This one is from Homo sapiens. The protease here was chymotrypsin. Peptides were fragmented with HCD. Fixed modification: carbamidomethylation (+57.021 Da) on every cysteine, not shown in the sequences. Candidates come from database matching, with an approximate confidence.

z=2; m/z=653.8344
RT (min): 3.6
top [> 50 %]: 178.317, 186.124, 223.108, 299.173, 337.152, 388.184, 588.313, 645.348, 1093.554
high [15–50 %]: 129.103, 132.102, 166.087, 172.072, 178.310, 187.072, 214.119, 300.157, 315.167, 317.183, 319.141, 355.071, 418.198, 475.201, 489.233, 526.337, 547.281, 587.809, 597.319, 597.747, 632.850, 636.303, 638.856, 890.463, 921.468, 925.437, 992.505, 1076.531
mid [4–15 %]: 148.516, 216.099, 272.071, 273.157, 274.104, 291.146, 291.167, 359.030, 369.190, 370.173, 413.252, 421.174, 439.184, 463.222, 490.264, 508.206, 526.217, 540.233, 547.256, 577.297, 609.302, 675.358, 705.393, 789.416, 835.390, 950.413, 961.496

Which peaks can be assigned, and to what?
  490.26 y5+
  577.30 y6+ +S
  705.39 y7+ +K
  921.47 y9+ +TD
  992.51 y10+ +A
  1093.55 y11+ +T
  547.28 y11++
  214.12 b2+ +NV
  315.17 b3+ +T
  587.81 b12++
  187.07 y2-NH3+
  1076.53 y11-NH3+
  186.12 a2+
  299.17 internal KST-H2O
  317.18 internal KST

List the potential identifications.
1. NVTATDKSTGKAN: confident

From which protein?
Heat shock 70 kDa protein 1A (HSPA1A, P0DMV8), residues 487 to 499.

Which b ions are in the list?
b2, b3 and b12.